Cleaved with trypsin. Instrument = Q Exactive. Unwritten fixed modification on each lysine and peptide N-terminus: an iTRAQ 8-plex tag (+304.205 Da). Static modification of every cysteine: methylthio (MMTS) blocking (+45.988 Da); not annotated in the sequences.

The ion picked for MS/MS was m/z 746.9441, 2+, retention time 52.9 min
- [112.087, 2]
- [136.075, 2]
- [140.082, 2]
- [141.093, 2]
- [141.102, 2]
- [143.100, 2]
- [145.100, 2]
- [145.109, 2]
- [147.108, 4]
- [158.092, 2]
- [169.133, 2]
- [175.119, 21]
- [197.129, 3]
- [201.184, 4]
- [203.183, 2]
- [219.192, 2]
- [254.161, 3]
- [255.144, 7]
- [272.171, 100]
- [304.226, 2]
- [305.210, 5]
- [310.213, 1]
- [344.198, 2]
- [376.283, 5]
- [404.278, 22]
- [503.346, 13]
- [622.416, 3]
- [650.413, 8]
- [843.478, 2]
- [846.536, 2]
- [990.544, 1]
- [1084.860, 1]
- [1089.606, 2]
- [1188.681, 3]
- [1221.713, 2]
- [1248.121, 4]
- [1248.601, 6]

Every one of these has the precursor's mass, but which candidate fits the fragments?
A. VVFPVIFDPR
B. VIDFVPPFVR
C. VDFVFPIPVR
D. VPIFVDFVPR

Choose A, VVFPVIFDPR. b and y ions that find a matching peak: 10 for A, 3 for B, 3 for C and 5 for D.

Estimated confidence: firm, 99%
Labelled peaks: Imm-R-NH3 112.087, y1-NH3 158.092, int(PV-CO) 169.133, y1 175.119, int(PV) 197.129, y2-H2O 254.161, y2-NH3 255.144, y2 272.171, whole tag 305.210, int(PVI) 310.213, int(VFP) 344.198, a1 376.283, b1 404.278, b2 503.346, a3 622.416, b3 650.413, y7 843.478, b5 846.536, y8 990.544, y9 1089.606, b8 1221.713